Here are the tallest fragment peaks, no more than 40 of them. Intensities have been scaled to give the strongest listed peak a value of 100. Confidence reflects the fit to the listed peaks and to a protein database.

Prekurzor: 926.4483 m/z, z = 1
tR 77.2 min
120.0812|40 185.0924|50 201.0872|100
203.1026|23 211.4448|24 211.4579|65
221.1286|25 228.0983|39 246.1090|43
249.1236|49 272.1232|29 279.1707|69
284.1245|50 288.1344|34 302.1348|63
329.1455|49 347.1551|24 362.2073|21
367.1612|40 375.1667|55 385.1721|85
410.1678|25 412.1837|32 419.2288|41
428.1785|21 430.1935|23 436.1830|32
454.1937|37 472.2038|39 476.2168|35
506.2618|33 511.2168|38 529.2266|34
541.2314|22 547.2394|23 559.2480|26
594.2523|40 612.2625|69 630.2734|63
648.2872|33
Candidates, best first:
* AETTSGTFL, firm, 99%
Monoisotopic mass: 925.4393 Da | Explained intensity: 46% | Backbone bonds with an ion: 4 of 8 | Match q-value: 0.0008 | Source protein: RNA 3'-terminal phosphate cyclase-like protein (RCL1, Q9Y2P8) | Protein positions: 247-255 | Species: Homo sapiens | Precursor neutral mass: 925.441 Da | Residues the ladder does not order: A1-E2, T4-G6, F8-L9
What each peak is: F immonium at 120.0812, b2 at 201.0872, TSG-H2O internal at 228.0983, TSG internal at 246.1090, y2 at 279.1707, b3 at 302.1348, TTSG internal at 347.1551, y3-H2O at 362.2073, b4-H2O at 385.1721, y4-H2O at 419.2288, b5-H2O at 472.2038, y5-H2O at 506.2618, b6-H2O at 529.2266, b6 at 547.2394, b7-H2O at 630.2734, b7 at 648.2872

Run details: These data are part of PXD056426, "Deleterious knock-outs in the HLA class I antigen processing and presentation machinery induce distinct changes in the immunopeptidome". The biological source of the sample is Homo sapiens. Sample conditions: strain: HAP1; material: cultured cells; extract: HLA class I immunopeptides (W6/32 immunoprecipitation). The peptides went into the measurement without being digested by a protease. Recorded with HCD fragmentation (instrument: Q Exactive HF).